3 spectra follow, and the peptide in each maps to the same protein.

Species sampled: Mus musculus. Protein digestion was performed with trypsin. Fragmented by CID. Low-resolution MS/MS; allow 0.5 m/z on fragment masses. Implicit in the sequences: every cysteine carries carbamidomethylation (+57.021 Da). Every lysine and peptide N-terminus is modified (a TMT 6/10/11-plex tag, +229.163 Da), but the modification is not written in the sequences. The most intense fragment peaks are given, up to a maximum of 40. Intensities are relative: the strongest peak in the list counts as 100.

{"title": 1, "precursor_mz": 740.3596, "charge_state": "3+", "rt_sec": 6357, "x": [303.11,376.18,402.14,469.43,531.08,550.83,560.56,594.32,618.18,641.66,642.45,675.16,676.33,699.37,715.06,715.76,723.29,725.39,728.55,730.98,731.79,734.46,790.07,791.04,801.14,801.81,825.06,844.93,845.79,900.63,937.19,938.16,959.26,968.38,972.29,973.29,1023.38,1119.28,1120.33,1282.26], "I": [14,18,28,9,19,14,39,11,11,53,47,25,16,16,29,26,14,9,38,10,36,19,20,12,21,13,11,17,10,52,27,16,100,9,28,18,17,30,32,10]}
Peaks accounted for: {"303.11": "y2 +QR", "402.14": "y3 +V", "531.08": "y4 +E", "618.18": "y5 +S", "675.16": "y6 +G", "790.07": "y7 +D", "937.19": "y8 +F", "469.43": "y8++", "550.83": "y9++ +Y", "825.06": "b5", "972.29": "b6 +F", "1119.28": "b7 +F", "1282.26": "b8 +Y", "641.66": "b8++", "715.06": "b9++ +F", "801.14": "b11++ +DG", "844.93": "b12++ +S", "959.26": "b14++ +EV", "1023.38": "b15++ +Q", "734.46": "precursor-H2O+++", "791.04": "y7 isotope", "938.16": "y8 isotope", "973.29": "b6 isotope"}
Candidates, best first:
* FLDYGFFYFDGSEVQR 0.99

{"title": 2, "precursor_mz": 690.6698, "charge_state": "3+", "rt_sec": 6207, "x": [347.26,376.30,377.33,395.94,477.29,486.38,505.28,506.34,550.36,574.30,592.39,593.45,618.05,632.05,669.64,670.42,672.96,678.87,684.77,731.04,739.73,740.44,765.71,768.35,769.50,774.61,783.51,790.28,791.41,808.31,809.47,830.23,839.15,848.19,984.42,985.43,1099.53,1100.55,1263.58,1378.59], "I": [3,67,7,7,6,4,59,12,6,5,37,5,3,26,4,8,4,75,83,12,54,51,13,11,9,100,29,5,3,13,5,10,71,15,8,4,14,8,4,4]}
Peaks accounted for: {"376.30": "y1 +K", "505.28": "y2 +E", "592.39": "y3 +S", "347.26": "y4++ +T", "808.31": "y5 +D", "486.38": "y6++ +Y", "768.35": "b4", "984.42": "b6 +SE", "1099.53": "b7 +D", "550.36": "b7++", "632.05": "b8++ +Y", "739.73": "b10++ +DT", "783.51": "b11++ +S", "848.19": "b12++ +E", "574.30": "y3-H2O", "477.29": "y6-H2O++", "731.04": "b10-H2O++", "774.61": "b11-H2O++", "839.15": "y12++ or b12-H2O++", "684.77": "precursor-H2O+++", "377.33": "y1 isotope", "506.34": "y2 isotope", "593.45": "y3 isotope", "809.47": "y5 isotope", "985.43": "b6 isotope", "1100.55": "b7 isotope"}
Candidates, best first:
* YDLFSEDYDTSEK 0.99

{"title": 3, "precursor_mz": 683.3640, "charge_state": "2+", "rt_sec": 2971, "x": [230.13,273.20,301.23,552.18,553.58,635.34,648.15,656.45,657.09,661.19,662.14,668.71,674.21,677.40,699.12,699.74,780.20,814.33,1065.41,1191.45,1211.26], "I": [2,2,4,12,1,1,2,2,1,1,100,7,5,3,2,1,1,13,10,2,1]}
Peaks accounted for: {"552.18": "y4", "1065.41": "y9", "301.23": "b1 +A", "814.33": "b6", "1191.45": "b9 +FTE", "273.20": "a1", "674.21": "precursor-H2O++"}
Candidates, best first:
* APSTLDFTER 0.99

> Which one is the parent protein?
Synaptojanin-1 (Synj1, Q8CHC4).